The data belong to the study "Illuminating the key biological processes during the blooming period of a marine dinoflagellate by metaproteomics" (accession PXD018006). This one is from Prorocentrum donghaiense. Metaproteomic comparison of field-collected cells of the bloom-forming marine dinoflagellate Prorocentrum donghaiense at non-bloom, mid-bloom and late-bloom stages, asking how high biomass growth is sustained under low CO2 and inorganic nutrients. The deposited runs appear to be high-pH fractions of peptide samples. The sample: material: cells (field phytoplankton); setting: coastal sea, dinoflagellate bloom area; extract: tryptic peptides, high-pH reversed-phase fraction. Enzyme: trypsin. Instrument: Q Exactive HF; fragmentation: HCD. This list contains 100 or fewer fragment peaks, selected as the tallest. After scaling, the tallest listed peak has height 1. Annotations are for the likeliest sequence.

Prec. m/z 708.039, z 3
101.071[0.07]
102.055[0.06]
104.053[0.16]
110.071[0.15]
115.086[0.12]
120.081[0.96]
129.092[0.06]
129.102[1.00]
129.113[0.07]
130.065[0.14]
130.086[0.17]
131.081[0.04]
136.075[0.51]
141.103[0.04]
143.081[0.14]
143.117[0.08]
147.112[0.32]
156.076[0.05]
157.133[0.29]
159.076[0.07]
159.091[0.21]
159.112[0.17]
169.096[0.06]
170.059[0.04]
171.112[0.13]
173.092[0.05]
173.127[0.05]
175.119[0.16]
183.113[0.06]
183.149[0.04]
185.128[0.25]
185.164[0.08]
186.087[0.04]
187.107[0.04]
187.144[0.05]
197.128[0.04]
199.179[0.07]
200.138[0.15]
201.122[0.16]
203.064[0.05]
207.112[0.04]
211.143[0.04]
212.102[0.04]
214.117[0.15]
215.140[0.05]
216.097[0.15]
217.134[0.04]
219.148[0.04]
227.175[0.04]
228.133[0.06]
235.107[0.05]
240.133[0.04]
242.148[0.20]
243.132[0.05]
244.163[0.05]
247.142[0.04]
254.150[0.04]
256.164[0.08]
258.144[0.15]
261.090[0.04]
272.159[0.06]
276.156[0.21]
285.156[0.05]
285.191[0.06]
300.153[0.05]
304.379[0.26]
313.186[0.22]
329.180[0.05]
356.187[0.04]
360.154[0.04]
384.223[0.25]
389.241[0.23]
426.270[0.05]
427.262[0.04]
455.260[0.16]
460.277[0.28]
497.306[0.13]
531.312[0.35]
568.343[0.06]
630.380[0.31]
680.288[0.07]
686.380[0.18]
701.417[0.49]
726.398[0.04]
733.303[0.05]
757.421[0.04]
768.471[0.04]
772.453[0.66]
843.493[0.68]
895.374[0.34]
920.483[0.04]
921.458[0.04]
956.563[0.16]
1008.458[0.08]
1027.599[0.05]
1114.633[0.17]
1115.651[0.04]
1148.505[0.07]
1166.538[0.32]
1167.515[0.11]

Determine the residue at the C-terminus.
K, that is, lysine.

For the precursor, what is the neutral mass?
From (m/z − 1.00728) × 3 we get 2121.095 Da.

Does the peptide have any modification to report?
Negative.

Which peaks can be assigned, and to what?
y1 +K	147.112
y2 +E	276.156
y3 +I	389.241
y4 +A	460.277
y5 +A	531.312
y6 +V	630.380
y7 +A	701.417
y8 +A	772.453
y9 +A	843.493
y10 +I	956.563
y11 +A	1027.599
y12 +S	1114.633
b6	680.288
b8 +TN	895.374
b9 +I	1008.458
b11 +SA	1166.538
y1-H2O	129.102
y1-NH3	130.086
y2-H2O	258.144
b11-H2O	1148.505
internal AA-CO	115.086
internal SA-CO	131.081
internal AA	143.081
internal AV-CO	143.117
internal AI-CO	157.133
internal SA	159.076
internal AV	171.112
internal IS-CO	173.127
internal IS-H2O	183.113
internal AI	185.128
internal NI-CO	200.138
internal IS	201.122
internal SD	203.064
internal AAA	214.117
internal IE-CO	215.140
internal TN	216.097
internal NI	228.133
internal AAV	242.148
internal IE	243.132
internal ISA-H2O	254.150
internal AIA	256.164
internal ISA	272.159
internal AAAV	313.186
internal TNI	329.180
immonium E	102.055
immonium F	120.081

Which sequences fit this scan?
FKSDSDTNISAIAAAVAAIEK
Match probability: 99%

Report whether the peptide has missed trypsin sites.
1: after K2.

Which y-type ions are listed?
y1, y2, y3, y4, y5, y6, y7, y8, y9, y10, y11 and y12.